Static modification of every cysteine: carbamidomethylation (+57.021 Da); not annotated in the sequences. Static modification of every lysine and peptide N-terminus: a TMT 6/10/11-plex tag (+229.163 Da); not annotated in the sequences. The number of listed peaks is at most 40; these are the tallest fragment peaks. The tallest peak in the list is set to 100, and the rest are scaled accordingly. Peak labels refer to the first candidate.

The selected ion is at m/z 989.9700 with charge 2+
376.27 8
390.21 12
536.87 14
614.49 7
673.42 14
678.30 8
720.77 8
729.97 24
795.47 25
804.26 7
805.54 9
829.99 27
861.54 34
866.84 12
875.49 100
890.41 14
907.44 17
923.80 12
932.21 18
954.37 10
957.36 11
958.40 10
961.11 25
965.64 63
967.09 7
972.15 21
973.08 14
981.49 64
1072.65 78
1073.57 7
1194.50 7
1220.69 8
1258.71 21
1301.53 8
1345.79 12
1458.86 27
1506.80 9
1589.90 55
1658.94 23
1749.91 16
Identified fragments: 390.21 = y3, 907.44 = y7, 614.49 = b3, 1072.65 = b7, 536.87 = b7++, 1258.71 = b8, 1345.79 = b9, 673.42 = b9++, 1458.86 = b10, 729.97 = b10++, 1589.90 = b11, 795.47 = b11++, 1749.91 = b12, 875.49 = b12++, 890.41 = y7-NH3, 1073.57 = b7 isotope
Ranking:
  RVETNQDWSLMCPN, 99%
Calculated monoisotopic mass: 1977.9240 Da | Explained intensity: 51% | Bonds covered: 7 of 13 | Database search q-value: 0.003 | Source protein: Ribonucleoside-diphosphate reductase large subunit (RRM1, P23921) | Protein positions: 341-354 | Precursor neutral mass: 1977.925 Da

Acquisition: Biological source: Homo sapiens. Protein digestion was performed with trypsin. Fragmentation was carried out by CID, with Orbitrap Fusion Lumos as the instrument. The fragment scans are low resolution (about ±0.5 m/z).